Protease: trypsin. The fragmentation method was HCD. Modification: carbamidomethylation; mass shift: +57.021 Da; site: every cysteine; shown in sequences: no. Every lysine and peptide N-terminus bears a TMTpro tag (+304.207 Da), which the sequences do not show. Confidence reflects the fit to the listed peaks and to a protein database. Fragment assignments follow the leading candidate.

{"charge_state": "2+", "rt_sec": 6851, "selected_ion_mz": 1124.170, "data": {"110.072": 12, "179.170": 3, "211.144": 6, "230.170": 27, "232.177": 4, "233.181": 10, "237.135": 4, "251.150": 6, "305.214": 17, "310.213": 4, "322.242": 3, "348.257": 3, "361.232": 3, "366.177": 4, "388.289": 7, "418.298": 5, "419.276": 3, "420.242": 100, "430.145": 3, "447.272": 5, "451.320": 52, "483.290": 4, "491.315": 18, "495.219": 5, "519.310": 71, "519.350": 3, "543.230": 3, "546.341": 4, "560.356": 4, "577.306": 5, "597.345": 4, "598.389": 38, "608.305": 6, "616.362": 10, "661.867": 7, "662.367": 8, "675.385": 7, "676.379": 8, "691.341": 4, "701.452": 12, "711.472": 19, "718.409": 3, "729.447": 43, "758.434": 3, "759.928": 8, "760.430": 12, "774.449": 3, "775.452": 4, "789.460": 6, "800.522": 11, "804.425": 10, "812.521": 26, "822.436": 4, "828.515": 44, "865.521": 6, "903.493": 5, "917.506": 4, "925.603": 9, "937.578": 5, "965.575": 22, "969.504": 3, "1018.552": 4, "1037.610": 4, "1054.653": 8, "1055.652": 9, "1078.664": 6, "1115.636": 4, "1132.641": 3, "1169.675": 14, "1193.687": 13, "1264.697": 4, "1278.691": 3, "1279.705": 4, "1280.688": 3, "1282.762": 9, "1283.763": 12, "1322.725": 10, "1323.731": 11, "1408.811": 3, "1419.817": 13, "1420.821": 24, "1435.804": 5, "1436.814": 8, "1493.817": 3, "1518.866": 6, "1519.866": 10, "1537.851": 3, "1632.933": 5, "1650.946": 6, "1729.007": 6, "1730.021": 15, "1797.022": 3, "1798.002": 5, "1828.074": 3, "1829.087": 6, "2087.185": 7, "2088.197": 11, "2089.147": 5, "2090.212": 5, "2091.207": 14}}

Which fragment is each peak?
451.32 = y1 | 598.39 = y2 | 711.47 = y3 | 812.52 = y4 | 925.60 = y5 | 1054.65 = y6 | 1169.68 = y7 | 1282.76 = y8 | 1419.82 = y9 | 420.24 = b1 | 519.31 = b2 | 616.36 = b3 | 729.45 = b4 | 828.52 = b5 | 965.58 = b6 | 1078.66 = b7 | 1193.69 = b8 | 597.35 = b8^2+ | 1322.73 = b9 | 661.87 = b9^2+ | 1435.80 = b10 | 718.41 = b10^2+ | 1797.02 = b13 | 759.93 = b11-H2O^2+ | 491.32 = a2 | 701.45 = a4 | 800.52 = a5 | 937.58 = a6 | 211.14 = internal PL | 237.14 = internal VH | 251.15 = internal HL | 310.21 = internal VPL | 366.18 = internal HLD | 447.27 = internal PLVH | 495.22 = internal HLDE | 560.36 = internal PLVHL | 675.39 = internal PLVHLD | 110.07 = immonium H | 305.21 = cleaved tag | 662.37 = b9^2+ iso1 | 760.43 = b11-H2O^2+ iso1 | 1055.65 = y6 iso1 | 1283.76 = y8 iso1 | 1323.73 = b9 iso1 | 1436.81 = b10 iso1

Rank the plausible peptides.
1) DVPLVHLDEITLFK (prob. 0.99)

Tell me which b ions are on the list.
b1, b2, b3, b4, b5, b6, b7, b8, b9, b10 and b13.

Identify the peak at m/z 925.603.
Assignment for m/z 925.603: y5, i.e. the last 5 residues (ITLFK), charge 1+.

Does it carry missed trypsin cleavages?
No site was missed.